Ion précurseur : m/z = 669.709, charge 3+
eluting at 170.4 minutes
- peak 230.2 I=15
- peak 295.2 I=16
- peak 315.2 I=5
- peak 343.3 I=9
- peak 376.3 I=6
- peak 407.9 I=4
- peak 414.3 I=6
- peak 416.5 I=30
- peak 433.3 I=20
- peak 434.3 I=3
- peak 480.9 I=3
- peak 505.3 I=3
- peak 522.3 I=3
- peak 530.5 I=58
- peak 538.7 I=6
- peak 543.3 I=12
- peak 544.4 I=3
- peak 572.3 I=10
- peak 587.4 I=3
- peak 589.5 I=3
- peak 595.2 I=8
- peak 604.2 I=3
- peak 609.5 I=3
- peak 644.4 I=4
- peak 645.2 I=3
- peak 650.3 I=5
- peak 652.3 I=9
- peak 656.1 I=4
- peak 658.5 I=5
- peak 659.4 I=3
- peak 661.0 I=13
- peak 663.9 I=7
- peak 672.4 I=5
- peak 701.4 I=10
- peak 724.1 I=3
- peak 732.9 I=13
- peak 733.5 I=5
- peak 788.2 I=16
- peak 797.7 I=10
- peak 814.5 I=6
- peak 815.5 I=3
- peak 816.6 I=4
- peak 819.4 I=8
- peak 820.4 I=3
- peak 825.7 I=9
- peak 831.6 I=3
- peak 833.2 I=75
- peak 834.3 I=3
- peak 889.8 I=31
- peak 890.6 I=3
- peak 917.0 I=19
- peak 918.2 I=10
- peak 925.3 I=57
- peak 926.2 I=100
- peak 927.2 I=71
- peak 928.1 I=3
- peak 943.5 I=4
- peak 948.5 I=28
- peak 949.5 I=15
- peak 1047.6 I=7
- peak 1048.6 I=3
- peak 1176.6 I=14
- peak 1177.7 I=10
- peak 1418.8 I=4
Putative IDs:
* [+229.1629]-IAEEFEVELERGK[+229.1629] - 99%
Mods: a TMT 6/10/11-plex tag on the N-terminus and a TMT 6/10/11-plex tag on K13; Chemical formula: C84[13C]8H149N19[15N]2O28; Calculated monoisotopic mass: 2006.1090 Da; Intensity explained: 50%; Cleavages seen: 11 of 12; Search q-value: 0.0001; Taxon: Rattus norvegicus
Labelled peaks:
mz,ion
376.3,y1 +K[+229.1629]
433.3,y2 +G
589.5,y3 +R
295.2,y3++
831.6,y5 +LE
416.5,y5++
480.9,y6++ +E
530.5,y7++ +V
732.9,y10++ +EFE
797.7,y11++ +E
833.2,y12++ +A
343.3,b1 +[+229.1629]-I
414.3,b2 +A
543.3,b3 +E
672.4,b4 +E
819.4,b5 +F
948.5,b6 +E
1047.6,b7 +V
1176.6,b8 +E
1418.8,b10 +LE
788.2,b11++ +R
816.6,b12++ +G
572.3,y3-NH3
814.5,y5-NH3
943.5,y6-NH3
315.2,a1
644.4,a4
434.3,y2 M+1
544.4,b3 M+1
815.5,y5-NH3 M+1
820.4,b5 M+1
949.5,b6 M+1
1048.6,b7 M+1
1177.7,b8 M+1

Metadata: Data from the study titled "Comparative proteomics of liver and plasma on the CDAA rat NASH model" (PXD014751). The origin of the sample is Rattus norvegicus. The sample: strain: Han Wistar (RjHan:WI); time: 12 weeks on diet; diet: CDAA and CSAA animals mixed in one TMT plex. Proteins were proteolysed with trypsin. The peptide ions were fragmented by CID; the mass spectrometer was Orbitrap Fusion Lumos. MS2 resolution: low (0.5 m/z tolerance).